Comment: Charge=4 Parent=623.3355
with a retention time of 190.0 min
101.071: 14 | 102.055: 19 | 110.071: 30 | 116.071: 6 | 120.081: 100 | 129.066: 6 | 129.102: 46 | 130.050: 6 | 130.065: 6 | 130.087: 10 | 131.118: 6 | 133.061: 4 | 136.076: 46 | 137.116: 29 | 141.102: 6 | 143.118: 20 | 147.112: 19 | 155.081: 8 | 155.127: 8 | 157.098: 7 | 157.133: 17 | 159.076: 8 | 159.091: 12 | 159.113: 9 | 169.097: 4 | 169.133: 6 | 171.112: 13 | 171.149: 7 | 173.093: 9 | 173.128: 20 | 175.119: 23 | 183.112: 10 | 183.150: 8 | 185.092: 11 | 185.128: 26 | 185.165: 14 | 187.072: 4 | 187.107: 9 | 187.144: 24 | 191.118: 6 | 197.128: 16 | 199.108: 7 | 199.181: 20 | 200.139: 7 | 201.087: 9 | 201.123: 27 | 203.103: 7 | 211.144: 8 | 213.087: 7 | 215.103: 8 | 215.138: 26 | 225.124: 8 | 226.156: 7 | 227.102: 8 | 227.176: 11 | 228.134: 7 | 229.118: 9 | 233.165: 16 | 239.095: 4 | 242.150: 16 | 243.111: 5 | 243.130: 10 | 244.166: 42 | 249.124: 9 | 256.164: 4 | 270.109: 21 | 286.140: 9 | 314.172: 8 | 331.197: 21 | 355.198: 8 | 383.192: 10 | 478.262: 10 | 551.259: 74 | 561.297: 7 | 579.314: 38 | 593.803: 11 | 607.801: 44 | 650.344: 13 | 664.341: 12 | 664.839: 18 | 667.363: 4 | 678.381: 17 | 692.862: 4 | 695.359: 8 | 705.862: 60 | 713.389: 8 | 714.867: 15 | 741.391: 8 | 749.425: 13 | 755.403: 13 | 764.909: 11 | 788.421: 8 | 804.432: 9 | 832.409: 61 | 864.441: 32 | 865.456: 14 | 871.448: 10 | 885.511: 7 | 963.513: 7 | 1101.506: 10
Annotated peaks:
147.112	y1 +K
244.166	y2 +P
331.197	y3 +S
478.262	y4 +F
579.314	y5 +T
678.381	y6 +V
749.425	y7 +A
864.441	y8 +D
963.513	y9 +V
832.409	b6
1101.506	b9 +PGD
551.259	b9²⁺
607.801	b10²⁺ +L
664.341	b11²⁺ +I
714.867	b12²⁺ +T
871.448	b15²⁺ +VVD
129.102	y1-H2O
130.087	y1-NH3
226.156	y2-H2O
314.172	y3-NH3
157.098	y3-H2O²⁺
561.297	y5-H2O
705.862	b12-H2O²⁺
755.403	b13-H2O²⁺
143.118	internal AV-CO
155.081	internal PG
159.076	internal DA-CO
171.112	internal AV
173.128	internal TV-CO
183.112	internal TV-H2O
185.092	internal SP
187.072	internal DA
187.107	internal VD-CO
187.144	internal IT-CO
197.128	internal IT-H2O
199.181	internal LI-CO
201.123	internal TV
215.103	internal VD
215.138	internal IT
227.176	internal LI
229.118	internal DL
249.124	internal TF
270.109	internal PGD
286.140	internal GDL
383.192	internal PGDL
110.071	imm H
120.081	imm F
136.076	imm Y
664.839	b11²⁺ iso1
ID: YFDRLHPGDLITVVDAVTFSPK, probability 99%
Chemical formula: C116H176N28O33
Precursor mass error: +7.0 ppm
Intensity explained: 69%
Protein: NBAS subunit of NRZ tethering complex (NBAS, A2RRP1)
Protein positions: 1883-1904
Measured neutral mass: 2489.313 Da
Order not fixed by the main ion series: Y1-H6, P7-D9

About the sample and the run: The biological source of the sample is Homo sapiens. The digest was prepared with trypsin. Spectra were acquired by HCD fragmentation.